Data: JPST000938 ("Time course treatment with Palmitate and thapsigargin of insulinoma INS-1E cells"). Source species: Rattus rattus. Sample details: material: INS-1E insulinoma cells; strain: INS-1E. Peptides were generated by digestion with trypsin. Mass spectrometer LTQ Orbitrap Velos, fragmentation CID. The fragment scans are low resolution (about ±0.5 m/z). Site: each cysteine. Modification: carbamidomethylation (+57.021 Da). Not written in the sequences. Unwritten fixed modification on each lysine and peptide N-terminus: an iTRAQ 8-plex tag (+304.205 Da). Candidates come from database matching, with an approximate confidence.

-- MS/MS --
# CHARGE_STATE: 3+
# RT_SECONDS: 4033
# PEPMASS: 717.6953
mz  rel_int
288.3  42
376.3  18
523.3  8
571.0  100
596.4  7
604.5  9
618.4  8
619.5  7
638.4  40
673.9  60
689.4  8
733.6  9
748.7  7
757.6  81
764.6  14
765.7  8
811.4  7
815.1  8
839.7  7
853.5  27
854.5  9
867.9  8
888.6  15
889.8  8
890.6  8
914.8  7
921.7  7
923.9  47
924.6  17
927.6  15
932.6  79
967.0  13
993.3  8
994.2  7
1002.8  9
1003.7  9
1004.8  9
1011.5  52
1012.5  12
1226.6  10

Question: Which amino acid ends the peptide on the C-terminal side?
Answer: Arginine, written R.

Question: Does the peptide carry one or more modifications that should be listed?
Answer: No.

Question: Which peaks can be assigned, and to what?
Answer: 288.3 y2; 764.6 y6; 927.6 y7; 571.0 y9(2+); 757.6 y13(2+); 815.1 y14(2+); 888.6 y15(2+); 376.3 b1; 523.3 b2; 638.4 b3; 839.7 b5; 1011.5 b7; 811.4 b12(2+); 867.9 b13(2+); 932.6 b14(2+); 748.7 y13-H2O(2+); 765.7 y6 iso1; 1012.5 b7 iso1

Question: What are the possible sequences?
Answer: AFDSNGDGRYSFLELR (confidence 99%)

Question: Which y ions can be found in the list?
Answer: y2, y6, y7, y9, y13, y14 and y15.

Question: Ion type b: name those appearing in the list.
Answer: b1, b2, b3, b5, b7, b12, b13 and b14.

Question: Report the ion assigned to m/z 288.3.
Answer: m/z 288.3 is identified as y2, representing the last 2 residues (LR), charge 1+.